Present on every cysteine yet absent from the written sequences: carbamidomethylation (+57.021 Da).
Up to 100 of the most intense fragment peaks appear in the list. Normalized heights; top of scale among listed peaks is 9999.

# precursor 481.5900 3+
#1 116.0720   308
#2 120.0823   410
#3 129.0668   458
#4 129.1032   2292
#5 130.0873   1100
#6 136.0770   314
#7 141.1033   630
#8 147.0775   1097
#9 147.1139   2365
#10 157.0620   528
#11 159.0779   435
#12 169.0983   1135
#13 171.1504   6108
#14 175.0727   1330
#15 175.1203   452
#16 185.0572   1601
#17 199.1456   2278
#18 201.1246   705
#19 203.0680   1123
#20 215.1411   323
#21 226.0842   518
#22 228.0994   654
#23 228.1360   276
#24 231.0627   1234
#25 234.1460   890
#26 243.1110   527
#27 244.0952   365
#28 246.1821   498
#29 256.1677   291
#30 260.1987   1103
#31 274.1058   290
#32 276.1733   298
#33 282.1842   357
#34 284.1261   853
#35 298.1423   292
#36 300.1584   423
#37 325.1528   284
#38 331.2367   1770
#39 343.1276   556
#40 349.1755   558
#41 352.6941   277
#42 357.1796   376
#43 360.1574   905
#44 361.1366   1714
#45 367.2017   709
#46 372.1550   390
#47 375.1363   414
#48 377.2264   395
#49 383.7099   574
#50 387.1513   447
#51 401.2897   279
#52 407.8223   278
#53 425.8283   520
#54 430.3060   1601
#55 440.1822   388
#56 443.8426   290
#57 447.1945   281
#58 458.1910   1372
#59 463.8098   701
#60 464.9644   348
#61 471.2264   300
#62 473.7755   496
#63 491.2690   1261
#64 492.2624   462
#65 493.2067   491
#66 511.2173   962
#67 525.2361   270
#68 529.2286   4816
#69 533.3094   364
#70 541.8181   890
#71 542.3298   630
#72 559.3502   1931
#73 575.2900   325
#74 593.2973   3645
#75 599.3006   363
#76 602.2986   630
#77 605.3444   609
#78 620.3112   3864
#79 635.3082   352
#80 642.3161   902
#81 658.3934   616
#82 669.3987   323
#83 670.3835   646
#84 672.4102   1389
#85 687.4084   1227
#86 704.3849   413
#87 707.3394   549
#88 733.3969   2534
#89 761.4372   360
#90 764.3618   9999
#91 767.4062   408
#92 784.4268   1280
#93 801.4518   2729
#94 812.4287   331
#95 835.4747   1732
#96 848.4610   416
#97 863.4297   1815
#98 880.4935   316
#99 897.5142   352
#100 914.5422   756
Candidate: SSADPALNQEVALK
Posterior probability: 99%
Modified residues: none | Error: +4.8 ppm | Matched intensity: 38% | Backbone bonds with an ion: 11 of 13 | From protein: Hypoxia-inducible factor 1-alpha (HIF1A, Q16665) | Taxon: Homo sapiens | Precursor neutral mass: 1441.748 Da | Residues whose order the peaks leave open: A3-D4
Ion assignments: 129.1032 [y1-H2O]; 130.0873 [y1-NH3]; 147.0775 [a2]; 147.1139 [y1]; 157.0620 [b2-H2O]; 175.0727 [b2]; 228.0994 [b3-H2O]; 260.1987 [y2]; 274.1058 [SAD internal]; 282.1842 [PAL internal]; 284.1261 [ADP internal]; 300.1584 [EVA internal]; 331.2367 [y3]; 343.1276 [b4-H2O]; 357.1796 [QEV internal]; 361.1366 [b4]; 372.1550 [NQE internal]; 430.3060 [y4]; 440.1822 [b5-H2O]; 458.1910 [b5]; 471.2264 [NQEV internal]; 511.2173 [b6-H2O]; 529.2286 [b6]; 533.3094 [y10-NH3^2+]; 541.8181 [y10^2+]; 559.3502 [y5]; 642.3161 [b7]; 669.3987 [y6-H2O]; 670.3835 [y6-NH3]; 687.4084 [y6]; 784.4268 [y7-NH3]; 801.4518 [y7]; 897.5142 [y8-NH3]; 914.5422 [y8]

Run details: The sample was taken from Homo sapiens. Digestion enzyme: trypsin. The experiment used HCD for fragmentation.